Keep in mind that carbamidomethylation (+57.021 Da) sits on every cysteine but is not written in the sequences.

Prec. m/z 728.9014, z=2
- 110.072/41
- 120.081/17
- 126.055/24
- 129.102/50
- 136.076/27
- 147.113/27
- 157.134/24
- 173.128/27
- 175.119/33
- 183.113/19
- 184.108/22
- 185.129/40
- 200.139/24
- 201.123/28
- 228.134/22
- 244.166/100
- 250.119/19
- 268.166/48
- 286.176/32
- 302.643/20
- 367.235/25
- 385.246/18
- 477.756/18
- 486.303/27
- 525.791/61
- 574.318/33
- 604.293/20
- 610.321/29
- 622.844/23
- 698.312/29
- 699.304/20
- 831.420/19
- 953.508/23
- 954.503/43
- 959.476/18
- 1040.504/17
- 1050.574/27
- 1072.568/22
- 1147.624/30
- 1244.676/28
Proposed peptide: IATVIQNISSADPK (99%)
Mods: none
Theoretical neutral mass: 1455.7933 Da
Precursor mass error: -3.5 ppm
Bonds covered: 8 of 13
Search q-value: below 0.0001
Protein match: Hsp70 binding protein (EmuJ_000825450, A0A068YEL4)
Position in protein: 89-102
Protein's organism: Echinococcus multilocularis
Marked peaks:
y2 244.166
y1-18 129.102
b3-18 268.166
b2 185.129
b3 286.176
y1 147.113
b4-18 367.235
a2 157.134
y10 1072.568
y6 604.293
y8 831.420
b4 385.246
y9 959.476

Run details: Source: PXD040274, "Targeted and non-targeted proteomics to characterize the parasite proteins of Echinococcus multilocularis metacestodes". Source organism: Echinococcus multilocularis. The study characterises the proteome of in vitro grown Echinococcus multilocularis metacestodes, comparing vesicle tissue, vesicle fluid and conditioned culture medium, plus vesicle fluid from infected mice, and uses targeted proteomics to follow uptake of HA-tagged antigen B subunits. Sample details: material: metacestode vesicle tissue; method: nanoLC C18, Q Exactive, data-dependent label-free. Protease: trypsin. The peptide ions were fragmented by HCD.